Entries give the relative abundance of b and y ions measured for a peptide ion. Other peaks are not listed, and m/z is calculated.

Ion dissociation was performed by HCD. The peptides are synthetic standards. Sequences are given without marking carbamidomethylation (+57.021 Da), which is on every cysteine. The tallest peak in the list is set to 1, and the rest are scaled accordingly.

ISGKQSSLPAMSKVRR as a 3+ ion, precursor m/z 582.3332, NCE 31
175.12;0.120 [y(1)]
201.12;0.080 [b(2)]
386.24;0.040 [b(4)]
430.29;0.010 [y(3)]
472.78;0.140 [y(8)(2+)]
514.30;0.090 [b(5)]
529.32;0.040 [y(9)(2+)]
572.83;0.190 [y(10)(2+)]
601.33;0.030 [b(6)]
616.35;0.780 [y(11)(2+)]
645.42;0.020 [y(5)]
680.38;1.000 [y(12)(2+)]
688.36;0.020 [b(7)]
744.43;0.080 [y(13)(2+)]
772.94;0.340 [y(14)(2+)]
785.94;0.030 [b(15)(2+)]
801.45;0.030 [b(8)]
816.45;0.330 [y(15)(2+)]
944.55;0.020 [y(8)]

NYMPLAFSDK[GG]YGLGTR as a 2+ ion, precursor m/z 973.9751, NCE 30
175.12;0.100 [y(1)]
278.11;0.850 [b(2)]
333.19;0.090 [y(3)]
409.15;0.660 [b(3)]
503.29;0.190 [y(5)]
664.83;0.110 [y(11)(2+)]
666.36;0.240 [y(6)]
721.38;0.080 [y(12)(2+)]
769.90;1.000 [y(13)(2+)]
835.42;0.360 [y(14)(2+)]
908.49;0.270 [y(7)]
1023.52;0.170 [y(8)]
1110.55;0.500 [y(9)]
1257.62;0.570 [y(10)]
1328.66;0.340 [y(11)]
1441.74;0.110 [y(12)]
1538.80;0.980 [y(13)]

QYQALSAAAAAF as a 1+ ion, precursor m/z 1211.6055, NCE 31
292.13;0.816 [b(2)]
420.19;1.000 [b(3)]
491.22;1.000 [b(4)]
604.31;0.421 [b(5)]
691.34;0.237 [b(6)]
762.38;0.290 [b(7)]
833.42;0.500 [b(8)]
904.45;0.447 [b(9)]
975.49;0.158 [b(10)]

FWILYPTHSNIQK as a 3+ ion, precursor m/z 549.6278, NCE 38
147.11;0.569 [y(1)]
275.17;0.157 [y(2)]
334.15;0.745 [b(2)]
363.70;0.196 [y(6)(2+)]
414.22;0.078 [y(7)(2+)]
447.24;0.078 [b(3)]
462.75;0.569 [y(8)(2+)]
502.30;0.059 [y(4)]
544.28;0.196 [y(9)(2+)]
573.29;0.078 [b(9)(2+)]
589.33;0.373 [y(5)]
726.39;0.373 [y(6)]
827.44;0.294 [y(7)]
924.49;1.000 [y(8)]
1087.55;0.196 [y(9)]
1200.64;0.059 [y(10)]

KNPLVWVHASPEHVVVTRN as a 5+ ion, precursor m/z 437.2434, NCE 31
133.06;0.070 [y(1)]
243.15;0.220 [b(2)]
289.16;0.030 [y(2)]
340.20;0.550 [b(3)]
390.21;0.140 [y(3)]
412.74;0.190 [y(7)(2+)]
449.24;0.490 [y(12)(3+)]
453.28;0.550 [b(4)]
477.26;0.040 [y(8)(2+)]
482.26;0.170 [y(13)(3+)]
489.28;0.400 [y(4)]
499.27;0.030 [b(13)(3+)]
525.79;0.190 [y(9)(2+)]
532.29;0.020 [b(14)(3+)]
544.29;0.230 [y(14)(3+)]
552.35;0.040 [b(5)]
569.30;0.180 [y(10)(2+)]
577.31;0.180 [y(15)(3+)]
588.35;1.000 [y(5)]
604.82;0.250 [y(11)(2+)]
673.35;0.420 [y(12)(2+)]
679.86;0.020 [b(12)(2+)]
687.41;0.440 [y(6)]
722.89;0.160 [y(13)(2+)]
824.47;0.080 [y(7)]
953.52;0.020 [y(8)]
1050.57;0.100 [y(9)]
1137.60;0.080 [y(10)]
1208.64;0.040 [y(11)]

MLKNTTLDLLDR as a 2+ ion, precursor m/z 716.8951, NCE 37
175.12;0.680 [y(1)]
245.13;0.080 [b(2)]
290.15;0.070 [y(2)]
373.23;0.020 [b(3)]
403.23;0.100 [y(3)]
487.27;0.090 [b(4)]
516.31;0.820 [y(4)]
594.83;0.100 [y(10)(2+)]
631.34;0.240 [y(5)]
744.43;0.250 [y(6)]
845.47;0.390 [y(7)]
946.52;0.580 [y(8)]
1060.56;1.000 [y(9)]
1188.66;0.270 [y(10)]
1301.74;0.020 [y(11)]

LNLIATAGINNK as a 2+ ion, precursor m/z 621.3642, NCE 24
147.11;0.010 [y(1)]
228.13;0.660 [b(2)]
261.16;0.030 [y(2)]
341.22;0.760 [b(3)]
375.20;0.100 [y(3)]
454.30;0.170 [b(4)]
488.28;0.030 [y(4)]
507.80;0.050 [y(10)(2+)]
525.34;0.070 [b(5)]
545.30;0.220 [y(5)]
616.34;0.170 [y(6)]
626.39;0.030 [b(6)]
697.42;0.020 [b(7)]
717.39;0.370 [y(7)]
754.45;0.020 [b(8)]
788.43;1.000 [y(8)]
867.53;0.010 [b(9)]
901.51;0.430 [y(9)]
1014.59;0.230 [y(10)]
1128.64;0.030 [y(11)]

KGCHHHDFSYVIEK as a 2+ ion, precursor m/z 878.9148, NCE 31
147.11;0.170 [y(1)]
276.16;0.340 [y(2)]
346.15;0.050 [b(3)]
389.24;0.390 [y(3)]
436.68;0.040 [b(7)(2+)]
483.21;0.260 [b(4)]
488.31;0.130 [y(4)]
510.22;0.060 [b(8)(2+)]
553.73;0.130 [b(9)(2+)]
620.27;0.300 [b(5)]
635.26;0.610 [b(10)(2+)]
637.81;0.020 [y(10)(2+)]
651.37;0.070 [y(5)]
684.80;1.000 [b(11)(2+)]
738.40;0.050 [y(6)]
741.34;0.400 [b(12)(2+)]
757.33;0.140 [b(6)]
786.36;0.050 [y(12)(2+)]
805.86;0.330 [b(13)(2+)]
814.87;0.210 [y(13)(2+)]
872.36;0.210 [b(7)]
885.47;0.140 [y(7)]
1000.50;0.090 [y(8)]
1019.43;0.070 [b(8)]
1106.46;0.060 [b(9)]
1137.56;0.190 [y(9)]
1269.52;0.140 [b(10)]
1274.62;0.130 [y(10)]
1368.59;0.300 [b(11)]
1411.68;0.040 [y(11)]
1481.67;0.140 [b(12)]
1610.72;0.060 [b(13)]
1628.73;0.030 [y(13)]

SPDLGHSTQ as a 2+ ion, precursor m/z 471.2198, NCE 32
147.08;0.690 [y(1)]
185.09;0.680 [b(2)]
248.12;0.230 [y(2)]
300.12;0.610 [b(3)]
304.15;0.260 [b(6)(2+)]
347.66;0.100 [b(7)(2+)]
427.70;1.000 [y(8)(2+)]
472.22;0.180 [y(4)]
529.24;0.440 [y(5)]
607.28;0.370 [b(6)]
642.32;0.410 [y(6)]
757.35;0.720 [y(7)]
854.40;0.090 [y(8)]

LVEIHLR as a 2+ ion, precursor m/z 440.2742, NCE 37
175.12;0.510 [y(1)]
213.16;0.210 [b(2)]
269.68;0.060 [y(4)(2+)]
288.20;0.190 [y(2)]
342.20;0.040 [b(3)]
383.73;0.010 [y(6)(2+)]
425.26;0.310 [y(3)]
538.35;0.410 [y(4)]
667.39;1.000 [y(5)]
766.46;0.240 [y(6)]

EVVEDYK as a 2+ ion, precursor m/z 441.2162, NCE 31
147.11;0.350 [y(1)]
229.12;0.260 [b(2)]
310.18;1.000 [y(2)]
327.16;0.080 [y(5)(2+)]
425.20;0.340 [y(3)]
554.25;0.630 [y(4)]
653.31;0.630 [y(5)]
752.38;0.020 [y(6)]